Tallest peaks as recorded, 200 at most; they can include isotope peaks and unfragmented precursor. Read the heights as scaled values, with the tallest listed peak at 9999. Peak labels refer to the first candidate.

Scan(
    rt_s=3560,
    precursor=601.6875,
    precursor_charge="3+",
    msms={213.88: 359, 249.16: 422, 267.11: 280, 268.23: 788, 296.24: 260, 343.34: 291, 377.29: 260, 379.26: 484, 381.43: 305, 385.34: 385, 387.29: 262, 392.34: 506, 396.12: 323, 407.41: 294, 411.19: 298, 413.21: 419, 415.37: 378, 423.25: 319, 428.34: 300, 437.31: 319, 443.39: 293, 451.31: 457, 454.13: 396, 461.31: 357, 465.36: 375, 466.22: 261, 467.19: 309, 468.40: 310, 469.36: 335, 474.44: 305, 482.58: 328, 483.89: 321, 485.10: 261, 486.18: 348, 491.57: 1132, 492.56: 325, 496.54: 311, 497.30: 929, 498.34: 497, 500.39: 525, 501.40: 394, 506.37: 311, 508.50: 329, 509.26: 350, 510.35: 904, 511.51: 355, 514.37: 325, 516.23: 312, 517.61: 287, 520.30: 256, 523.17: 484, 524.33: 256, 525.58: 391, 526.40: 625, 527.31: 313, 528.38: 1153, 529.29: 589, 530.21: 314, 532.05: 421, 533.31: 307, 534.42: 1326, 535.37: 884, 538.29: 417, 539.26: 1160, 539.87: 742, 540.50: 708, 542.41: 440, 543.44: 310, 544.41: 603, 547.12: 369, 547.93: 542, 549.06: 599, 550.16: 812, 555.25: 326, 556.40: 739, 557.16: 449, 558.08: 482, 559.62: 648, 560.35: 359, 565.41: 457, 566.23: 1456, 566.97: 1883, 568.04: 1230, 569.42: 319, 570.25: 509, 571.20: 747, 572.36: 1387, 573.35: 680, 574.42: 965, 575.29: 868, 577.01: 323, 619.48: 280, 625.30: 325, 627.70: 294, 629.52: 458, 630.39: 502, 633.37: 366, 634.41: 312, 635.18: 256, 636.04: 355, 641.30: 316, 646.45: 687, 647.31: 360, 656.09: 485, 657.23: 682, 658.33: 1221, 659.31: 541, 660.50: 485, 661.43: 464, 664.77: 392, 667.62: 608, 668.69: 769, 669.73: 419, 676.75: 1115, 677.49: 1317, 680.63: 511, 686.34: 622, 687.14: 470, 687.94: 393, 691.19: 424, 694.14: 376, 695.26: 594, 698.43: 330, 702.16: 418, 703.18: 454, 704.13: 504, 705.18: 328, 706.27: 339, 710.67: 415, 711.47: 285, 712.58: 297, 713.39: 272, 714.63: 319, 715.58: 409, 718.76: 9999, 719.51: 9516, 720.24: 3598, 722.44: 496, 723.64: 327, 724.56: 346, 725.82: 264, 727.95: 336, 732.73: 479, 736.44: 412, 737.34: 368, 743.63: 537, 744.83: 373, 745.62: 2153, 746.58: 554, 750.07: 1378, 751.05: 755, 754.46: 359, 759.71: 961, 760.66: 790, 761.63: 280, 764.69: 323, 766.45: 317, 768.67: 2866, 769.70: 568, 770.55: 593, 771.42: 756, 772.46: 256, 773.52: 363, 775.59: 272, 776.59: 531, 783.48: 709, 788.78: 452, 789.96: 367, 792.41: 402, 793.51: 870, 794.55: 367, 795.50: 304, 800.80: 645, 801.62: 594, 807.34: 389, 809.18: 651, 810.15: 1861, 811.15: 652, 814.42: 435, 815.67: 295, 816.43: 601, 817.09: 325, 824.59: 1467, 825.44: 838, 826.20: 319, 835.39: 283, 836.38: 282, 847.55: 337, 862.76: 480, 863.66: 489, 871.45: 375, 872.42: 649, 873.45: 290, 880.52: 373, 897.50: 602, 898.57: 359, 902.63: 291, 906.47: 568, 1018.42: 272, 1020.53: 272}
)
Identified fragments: [(268.23, "y2 +IK[+8.0142]"), (510.35, "y4 +LE"), (646.45, "y5 +K[+8.0142]"), (676.75, "y12^2"), (745.62, "y13^2 +H"), (810.15, "y14^2 +E"), (538.29, "b5"), (793.51, "b8 +ALA"), (768.67, "b14^2"), (759.71, "b14-H2O^2"), (511.51, "y4 M+1"), (647.31, "y5 M+1"), (794.55, "b8 M+1")]
First choice: ALEHSALAINHK[+8.0142]LEIK[+8.0142]
Confidence: 99%
Modifications: a heavy SILAC label on K12 and a heavy SILAC label on K16; Molecular formula: C68[13C]12H135N19[15N]4O23; Precursor error: +1.2 ppm; Explained intensity: 11%; Bonds covered: 8 of 15; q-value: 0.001; Source protein: CTP synthase 1 (CTPS1, P17812); Residues: 320-335; Taxon: Homo sapiens; Neutral mass: 1802.041 Da; Residues the ladder does not order: A1-L2, A6-A8, I9-H11, L13-E14, I15-K16

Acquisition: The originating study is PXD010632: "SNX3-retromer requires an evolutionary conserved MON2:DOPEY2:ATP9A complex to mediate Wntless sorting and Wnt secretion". Biological source: Homo sapiens. Sample details: strain: RPE-1; material: cell lysate; extract: GFP nanotrap immunoprecipitation; silac channels: GFP (light), GFP-SNX3 (medium), GFP-SNX12 (heavy). enzyme=trypsin. Fragment spectra were generated by CID and measured on LTQ Orbitrap Velos. MS2 resolution: low (0.5 m/z tolerance).